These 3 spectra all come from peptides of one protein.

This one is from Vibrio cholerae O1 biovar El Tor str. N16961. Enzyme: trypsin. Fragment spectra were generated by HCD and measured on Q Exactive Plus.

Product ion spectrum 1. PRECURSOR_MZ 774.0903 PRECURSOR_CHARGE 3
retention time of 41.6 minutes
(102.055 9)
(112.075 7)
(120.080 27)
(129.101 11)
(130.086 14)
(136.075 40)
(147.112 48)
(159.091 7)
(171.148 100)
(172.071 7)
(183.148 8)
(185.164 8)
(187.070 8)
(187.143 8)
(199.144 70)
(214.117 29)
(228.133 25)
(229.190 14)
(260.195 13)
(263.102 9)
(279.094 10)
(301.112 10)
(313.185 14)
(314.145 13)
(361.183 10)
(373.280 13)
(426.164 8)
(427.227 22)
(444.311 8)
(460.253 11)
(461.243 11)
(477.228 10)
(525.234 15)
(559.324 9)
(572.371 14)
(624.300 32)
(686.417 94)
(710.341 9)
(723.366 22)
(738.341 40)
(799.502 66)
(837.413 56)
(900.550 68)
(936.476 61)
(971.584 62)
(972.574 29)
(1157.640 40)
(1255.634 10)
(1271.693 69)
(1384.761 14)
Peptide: VVYDFVNVINGEATLNQALIK (99%)
Fragment annotation: 102.06 -> Imm-E, 120.08 -> Imm-F, 129.10 -> y1-H2O, 130.09 -> y1-NH3, 136.08 -> Imm-Y, 147.11 -> y1, 171.15 -> a2, 172.07 -> int NG, 187.07 -> int GE, 187.14 -> y3++, 199.14 -> b2, 214.12 -> int VN, 228.13 -> int IN, 260.20 -> y2, 263.10 -> int DF, 279.09 -> int YD, 301.11 -> int NGE, 313.19 -> int VNV, 314.15 -> int NQA, 361.18 -> int FVN, 373.28 -> y3, 426.16 -> int YDF, 427.23 -> int LNQA, 444.31 -> y4, 460.25 -> int FVNV, 477.23 -> b4, 525.23 -> int VYDF, 572.37 -> y5, 624.30 -> b5, 686.42 -> y6, 723.37 -> b6, 799.50 -> y7, 837.41 -> b7, 900.55 -> y8, 936.48 -> b8, 971.58 -> y9, 1157.64 -> y11, 1271.69 -> y12, 1384.76 -> y13

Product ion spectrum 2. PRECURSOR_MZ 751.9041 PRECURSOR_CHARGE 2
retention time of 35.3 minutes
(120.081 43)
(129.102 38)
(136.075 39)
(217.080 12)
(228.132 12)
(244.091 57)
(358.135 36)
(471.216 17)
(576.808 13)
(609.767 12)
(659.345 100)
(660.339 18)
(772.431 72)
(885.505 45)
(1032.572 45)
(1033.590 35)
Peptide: NENLFILPASQTR (99%)
Fragment annotation: 120.08 -> Imm-F, 228.13 -> int NL, 244.09 -> b2, 358.14 -> b3, 471.22 -> b4, 659.35 -> y6, 772.43 -> y7, 885.51 -> y8, 1032.57 -> y9

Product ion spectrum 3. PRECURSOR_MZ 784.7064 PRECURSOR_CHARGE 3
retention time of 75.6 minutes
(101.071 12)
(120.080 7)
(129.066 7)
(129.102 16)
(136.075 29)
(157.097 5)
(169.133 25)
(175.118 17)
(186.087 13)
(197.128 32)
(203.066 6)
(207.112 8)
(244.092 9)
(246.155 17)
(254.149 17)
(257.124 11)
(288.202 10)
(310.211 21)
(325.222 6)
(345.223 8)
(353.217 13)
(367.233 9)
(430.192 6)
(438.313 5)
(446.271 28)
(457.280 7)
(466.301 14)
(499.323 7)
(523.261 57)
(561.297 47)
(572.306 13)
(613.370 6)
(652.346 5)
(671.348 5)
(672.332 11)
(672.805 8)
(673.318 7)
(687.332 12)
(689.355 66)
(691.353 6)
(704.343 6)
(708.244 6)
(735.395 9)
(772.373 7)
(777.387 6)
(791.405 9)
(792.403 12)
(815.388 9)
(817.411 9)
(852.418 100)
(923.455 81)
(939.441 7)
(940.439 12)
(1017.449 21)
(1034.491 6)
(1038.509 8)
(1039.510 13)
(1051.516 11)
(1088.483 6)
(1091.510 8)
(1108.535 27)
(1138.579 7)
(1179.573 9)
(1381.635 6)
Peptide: GVPVIFDDQSDAGQAYQDTVAR (99%)
Fragment annotation: 101.07 -> Imm-Q, 120.08 -> Imm-F, 129.07 -> int AG, 129.10 -> a2, 136.08 -> Imm-Y, 157.10 -> b2, 169.13 -> int VP-CO, 175.12 -> y1, 186.09 -> int GQ, 197.13 -> int VP, 203.07 -> int SD, 244.09 -> int DQ, 246.16 -> y2, 254.15 -> b3, 257.12 -> int AGQ, 310.21 -> int PVI, 325.22 -> a4, 345.22 -> y3, 353.22 -> b4, 446.27 -> y4, 457.28 -> int PVIF, 466.30 -> b5, 561.30 -> y5, 572.31 -> int PVIFD, 613.37 -> b6, 671.35 -> y6-H2O, 672.33 -> y6-NH3, 687.33 -> int PVIFDD, 689.36 -> y6, 852.42 -> y7, 923.46 -> y8, 1034.49 -> y9-NH3, 1051.52 -> y9, 1091.51 -> y10-NH3, 1108.54 -> y10, 1179.57 -> y11, 1381.64 -> y13

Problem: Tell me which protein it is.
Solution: Septum site-determining protein MinD (VC_1960, Q9KQN8).

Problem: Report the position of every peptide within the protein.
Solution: VVYDFVNVINGEATLNQALIK (62-82), NENLFILPASQTR (86-98), GVPVIFDDQSDAGQAYQDTVAR (230-251).

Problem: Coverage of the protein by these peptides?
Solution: Coverage by residue: 56 of 276 (20%).